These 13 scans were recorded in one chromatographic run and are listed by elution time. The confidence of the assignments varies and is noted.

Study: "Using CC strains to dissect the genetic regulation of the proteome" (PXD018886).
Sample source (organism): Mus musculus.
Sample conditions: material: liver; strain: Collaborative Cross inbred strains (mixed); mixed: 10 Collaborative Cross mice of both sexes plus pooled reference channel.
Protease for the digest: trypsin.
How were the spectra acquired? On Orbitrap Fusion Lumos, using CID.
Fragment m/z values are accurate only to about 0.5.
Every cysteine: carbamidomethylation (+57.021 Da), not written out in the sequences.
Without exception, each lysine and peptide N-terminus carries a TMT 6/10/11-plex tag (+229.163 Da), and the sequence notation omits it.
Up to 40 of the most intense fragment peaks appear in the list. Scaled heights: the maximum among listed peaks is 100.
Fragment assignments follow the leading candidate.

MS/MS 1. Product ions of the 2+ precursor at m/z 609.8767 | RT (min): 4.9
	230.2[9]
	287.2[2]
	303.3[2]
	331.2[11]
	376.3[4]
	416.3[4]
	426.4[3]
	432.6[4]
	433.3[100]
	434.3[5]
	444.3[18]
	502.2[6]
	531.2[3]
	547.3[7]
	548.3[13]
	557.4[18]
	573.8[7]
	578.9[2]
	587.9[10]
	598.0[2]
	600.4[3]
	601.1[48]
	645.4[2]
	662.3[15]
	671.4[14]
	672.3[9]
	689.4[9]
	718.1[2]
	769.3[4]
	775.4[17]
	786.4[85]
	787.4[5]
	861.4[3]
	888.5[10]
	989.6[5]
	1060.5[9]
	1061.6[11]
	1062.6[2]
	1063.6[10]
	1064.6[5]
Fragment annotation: b(1) = 287.2; y(1) = 376.3; y(2)-NH3 = 416.3; y(2) = 433.3; y(2)+i = 434.3; y(3)-NH3 = 531.2; y(3) = 548.3; b(4) = 600.4; prec-H2O(2+) = 601.1; b(5) = 671.4; b(6) = 786.4; b(6)+i = 787.4
Best hit: GLSLADGK
Est. probability: 0.70
Neutral mass: 1217.739 Da

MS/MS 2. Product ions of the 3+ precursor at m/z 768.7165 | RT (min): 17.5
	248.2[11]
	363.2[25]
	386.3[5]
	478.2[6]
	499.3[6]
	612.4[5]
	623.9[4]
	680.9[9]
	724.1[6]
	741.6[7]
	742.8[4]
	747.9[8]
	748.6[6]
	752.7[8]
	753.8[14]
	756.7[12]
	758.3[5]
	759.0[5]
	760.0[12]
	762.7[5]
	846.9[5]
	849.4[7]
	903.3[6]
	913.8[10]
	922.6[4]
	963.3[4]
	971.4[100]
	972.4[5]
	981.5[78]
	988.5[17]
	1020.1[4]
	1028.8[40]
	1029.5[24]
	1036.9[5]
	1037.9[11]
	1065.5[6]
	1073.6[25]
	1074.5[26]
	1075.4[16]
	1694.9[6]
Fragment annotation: -
Best hit: no confident match
Neutral mass: 2303.128 Da

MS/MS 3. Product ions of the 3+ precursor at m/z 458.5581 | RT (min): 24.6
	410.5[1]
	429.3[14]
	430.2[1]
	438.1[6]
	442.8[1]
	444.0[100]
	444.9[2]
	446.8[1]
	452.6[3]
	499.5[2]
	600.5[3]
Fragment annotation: -
Best hit: unidentified
Neutral mass: 1372.652 Da

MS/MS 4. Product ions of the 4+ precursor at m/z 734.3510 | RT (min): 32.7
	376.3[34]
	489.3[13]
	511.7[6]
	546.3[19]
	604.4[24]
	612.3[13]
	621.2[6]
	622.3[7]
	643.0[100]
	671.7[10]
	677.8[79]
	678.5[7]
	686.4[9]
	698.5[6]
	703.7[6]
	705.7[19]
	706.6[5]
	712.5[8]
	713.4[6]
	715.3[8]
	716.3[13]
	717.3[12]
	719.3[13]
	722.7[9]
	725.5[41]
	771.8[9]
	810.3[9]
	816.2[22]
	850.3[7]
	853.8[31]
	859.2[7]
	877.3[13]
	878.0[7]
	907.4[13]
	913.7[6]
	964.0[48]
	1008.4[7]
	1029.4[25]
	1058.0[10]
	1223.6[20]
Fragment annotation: y(1) = 376.3; y(2) = 489.3; y(3) = 604.4; b(10)(2+) = 671.7; y(4)-H2O = 715.3; y(4)-NH3 = 716.3; b(13)(2+) = 850.3; y(13)(2+) = 853.8; y(6) = 877.3; b(14)(2+) = 907.4; b(15)(2+) = 964.0; y(7) = 1008.4; b(16)(2+) = 1029.4; b(17)(2+) = 1058.0; b(20)(2+) = 1223.6
Best hit: DGTSHPNMCLQNDNLMGSEDLK
Est. probability: 0.90
Explained intensity: 39%
From protein: Pyrethroid hydrolase Ces2e (Ces2e, Q8BK48)
Neutral mass: 2933.375 Da

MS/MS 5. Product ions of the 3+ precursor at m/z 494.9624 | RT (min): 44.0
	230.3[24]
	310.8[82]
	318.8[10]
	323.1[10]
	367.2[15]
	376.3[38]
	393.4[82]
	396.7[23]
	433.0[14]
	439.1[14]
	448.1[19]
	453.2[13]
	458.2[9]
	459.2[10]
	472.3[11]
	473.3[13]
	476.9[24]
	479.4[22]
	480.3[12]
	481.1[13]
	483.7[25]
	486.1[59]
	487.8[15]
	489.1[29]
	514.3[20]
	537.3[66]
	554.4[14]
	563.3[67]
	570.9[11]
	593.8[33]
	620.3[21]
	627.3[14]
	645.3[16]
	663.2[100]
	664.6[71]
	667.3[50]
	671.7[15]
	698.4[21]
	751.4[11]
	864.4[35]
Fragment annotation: -
Best hit: no peptide assigned
Neutral mass: 1481.865 Da

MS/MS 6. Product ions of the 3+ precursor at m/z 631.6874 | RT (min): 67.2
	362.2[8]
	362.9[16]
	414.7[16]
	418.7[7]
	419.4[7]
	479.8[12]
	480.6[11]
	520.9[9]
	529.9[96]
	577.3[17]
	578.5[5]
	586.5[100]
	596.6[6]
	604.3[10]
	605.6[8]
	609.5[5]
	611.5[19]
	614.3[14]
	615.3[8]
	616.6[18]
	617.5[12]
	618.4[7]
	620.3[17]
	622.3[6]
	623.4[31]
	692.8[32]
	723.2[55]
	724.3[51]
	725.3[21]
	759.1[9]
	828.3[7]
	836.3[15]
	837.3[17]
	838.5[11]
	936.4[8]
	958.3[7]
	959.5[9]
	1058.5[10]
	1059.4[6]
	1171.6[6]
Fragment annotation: y(6)(2+) = 362.2; y(7)(2+) = 418.7; b(7)(2+) = 479.8; y(6) = 723.2; y(7) = 836.3; b(7) = 958.3
Best hit: LVITNGMVIPNYSSR
Est. probability: 0.60
Neutral mass: 1892.040 Da

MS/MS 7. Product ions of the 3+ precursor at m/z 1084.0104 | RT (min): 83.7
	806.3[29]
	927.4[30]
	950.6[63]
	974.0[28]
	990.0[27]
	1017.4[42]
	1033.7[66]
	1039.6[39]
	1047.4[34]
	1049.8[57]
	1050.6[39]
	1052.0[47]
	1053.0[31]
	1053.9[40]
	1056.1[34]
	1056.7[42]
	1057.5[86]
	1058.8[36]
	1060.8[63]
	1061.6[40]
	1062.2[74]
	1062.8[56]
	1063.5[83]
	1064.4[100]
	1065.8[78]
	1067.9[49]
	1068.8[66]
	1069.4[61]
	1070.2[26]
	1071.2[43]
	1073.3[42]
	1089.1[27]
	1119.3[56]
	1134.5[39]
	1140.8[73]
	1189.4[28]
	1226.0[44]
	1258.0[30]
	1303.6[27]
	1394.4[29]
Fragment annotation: -
Best hit: no peptide assigned
Neutral mass: 3249.009 Da

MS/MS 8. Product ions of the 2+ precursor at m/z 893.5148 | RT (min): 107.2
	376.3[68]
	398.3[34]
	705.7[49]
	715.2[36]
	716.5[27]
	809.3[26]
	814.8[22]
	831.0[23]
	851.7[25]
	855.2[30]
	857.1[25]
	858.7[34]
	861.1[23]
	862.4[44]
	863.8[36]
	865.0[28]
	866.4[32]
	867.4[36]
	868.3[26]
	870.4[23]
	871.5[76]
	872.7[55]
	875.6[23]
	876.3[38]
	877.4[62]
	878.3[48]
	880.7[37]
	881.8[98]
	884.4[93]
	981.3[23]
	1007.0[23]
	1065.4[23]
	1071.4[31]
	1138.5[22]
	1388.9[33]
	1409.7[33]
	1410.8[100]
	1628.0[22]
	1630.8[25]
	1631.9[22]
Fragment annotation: -
Best hit: unknown
Neutral mass: 1785.015 Da

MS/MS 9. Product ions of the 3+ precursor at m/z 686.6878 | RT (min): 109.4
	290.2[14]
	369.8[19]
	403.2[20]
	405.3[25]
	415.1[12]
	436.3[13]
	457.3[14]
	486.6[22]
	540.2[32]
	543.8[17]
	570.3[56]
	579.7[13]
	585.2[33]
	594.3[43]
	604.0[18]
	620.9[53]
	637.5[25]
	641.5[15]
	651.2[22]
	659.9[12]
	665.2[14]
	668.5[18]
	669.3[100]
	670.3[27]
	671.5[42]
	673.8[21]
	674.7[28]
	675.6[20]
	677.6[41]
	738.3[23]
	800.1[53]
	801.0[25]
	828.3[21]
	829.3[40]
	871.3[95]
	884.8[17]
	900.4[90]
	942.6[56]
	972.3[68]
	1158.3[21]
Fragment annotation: -
Best hit: no confident match
Neutral mass: 2057.042 Da

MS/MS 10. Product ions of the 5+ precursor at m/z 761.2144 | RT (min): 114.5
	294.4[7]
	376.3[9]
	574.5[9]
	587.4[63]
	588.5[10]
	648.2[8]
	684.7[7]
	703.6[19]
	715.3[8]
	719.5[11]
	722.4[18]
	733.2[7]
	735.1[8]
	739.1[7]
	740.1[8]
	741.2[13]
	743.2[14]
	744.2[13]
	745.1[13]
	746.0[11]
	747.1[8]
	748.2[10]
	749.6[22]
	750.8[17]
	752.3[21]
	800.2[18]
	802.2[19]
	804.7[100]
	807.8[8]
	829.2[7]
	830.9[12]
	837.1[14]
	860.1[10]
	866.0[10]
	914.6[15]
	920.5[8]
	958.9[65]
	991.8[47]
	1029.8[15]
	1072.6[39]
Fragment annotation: -
Best hit: no reliable match
Neutral mass: 3801.036 Da

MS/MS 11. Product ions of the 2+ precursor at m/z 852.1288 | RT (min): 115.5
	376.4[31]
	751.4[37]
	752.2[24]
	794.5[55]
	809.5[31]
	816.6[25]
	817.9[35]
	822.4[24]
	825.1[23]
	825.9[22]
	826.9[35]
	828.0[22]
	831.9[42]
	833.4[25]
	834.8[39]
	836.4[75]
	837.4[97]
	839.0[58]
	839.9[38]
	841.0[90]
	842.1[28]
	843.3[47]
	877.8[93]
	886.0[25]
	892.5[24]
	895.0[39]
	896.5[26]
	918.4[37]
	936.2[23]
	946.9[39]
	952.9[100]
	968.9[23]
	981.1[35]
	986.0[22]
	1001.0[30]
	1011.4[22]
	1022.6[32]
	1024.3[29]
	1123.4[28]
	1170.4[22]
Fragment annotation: -
Best hit: unassigned
Neutral mass: 1702.243 Da

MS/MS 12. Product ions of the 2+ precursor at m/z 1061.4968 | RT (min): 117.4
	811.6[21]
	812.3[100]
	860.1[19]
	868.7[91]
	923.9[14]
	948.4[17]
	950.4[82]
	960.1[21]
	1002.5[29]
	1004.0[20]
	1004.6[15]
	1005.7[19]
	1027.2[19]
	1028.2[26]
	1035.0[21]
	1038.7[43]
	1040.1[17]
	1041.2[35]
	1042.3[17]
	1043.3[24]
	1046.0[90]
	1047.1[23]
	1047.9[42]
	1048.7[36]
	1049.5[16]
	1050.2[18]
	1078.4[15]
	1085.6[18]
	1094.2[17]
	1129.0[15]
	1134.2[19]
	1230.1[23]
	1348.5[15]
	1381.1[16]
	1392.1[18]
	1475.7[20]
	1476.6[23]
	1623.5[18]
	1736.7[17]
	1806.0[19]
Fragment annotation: -
Best hit: no reliable match
Neutral mass: 2120.979 Da

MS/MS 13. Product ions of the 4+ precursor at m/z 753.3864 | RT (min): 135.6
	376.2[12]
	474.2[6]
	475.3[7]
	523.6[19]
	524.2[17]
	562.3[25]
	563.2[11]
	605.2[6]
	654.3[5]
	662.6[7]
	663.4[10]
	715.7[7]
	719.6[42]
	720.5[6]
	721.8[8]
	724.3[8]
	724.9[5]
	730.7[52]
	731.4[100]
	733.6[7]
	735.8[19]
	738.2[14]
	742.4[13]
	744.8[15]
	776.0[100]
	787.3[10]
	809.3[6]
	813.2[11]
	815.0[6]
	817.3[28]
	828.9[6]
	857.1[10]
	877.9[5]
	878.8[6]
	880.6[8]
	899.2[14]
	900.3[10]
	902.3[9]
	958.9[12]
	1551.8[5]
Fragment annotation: y(1) = 376.2; b(6)(2+) = 474.2; y(2) = 562.3; y(2)+i = 563.2; b(4) or b(10)(2+) = 719.6; y(11)-H2O(2+) = 721.8; y(11)(2+) = 730.7; b(11)(2+) = 776.0; y(12)(2+) = 787.3
Best hit: DVQM[+15.9949]LDVYDLIPFDNPDGGVWK
Est. probability: 0.60
Neutral mass: 3009.516 Da